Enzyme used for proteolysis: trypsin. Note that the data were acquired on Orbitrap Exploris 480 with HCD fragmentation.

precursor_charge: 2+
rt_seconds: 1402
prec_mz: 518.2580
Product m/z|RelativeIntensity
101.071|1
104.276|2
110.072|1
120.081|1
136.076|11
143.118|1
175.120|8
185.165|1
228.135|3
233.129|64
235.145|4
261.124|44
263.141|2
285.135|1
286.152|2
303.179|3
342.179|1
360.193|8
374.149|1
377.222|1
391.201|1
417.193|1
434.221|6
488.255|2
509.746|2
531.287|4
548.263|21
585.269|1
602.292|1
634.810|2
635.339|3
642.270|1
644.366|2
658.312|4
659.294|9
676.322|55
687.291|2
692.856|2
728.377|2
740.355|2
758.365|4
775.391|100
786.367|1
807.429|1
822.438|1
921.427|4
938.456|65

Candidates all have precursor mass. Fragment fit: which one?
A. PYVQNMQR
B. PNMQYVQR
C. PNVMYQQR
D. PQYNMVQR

A: PYVQNMQR.

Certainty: 99%
Peak identities: 175.120 y1; 303.179 y2; 434.221 y3; 548.263 y4; 676.322 y5; 775.391 y6; 938.456 y7; 261.124 b2; 360.193 b3; 488.255 b4; 602.292 b5; 286.152 y2-17; 417.193 y3-17; 659.294 y5-17; 758.365 y6-17; 921.427 y7-17; 342.179 b3-18; 585.269 b5-17; 233.129 a2; 509.746 prec-17(2+); 228.135 VQ internal; 235.145 YV-28 internal; 263.141 YV internal; 374.149 QNM internal; 391.201 YVQ internal; 101.071 Q immonium; 136.076 Y immonium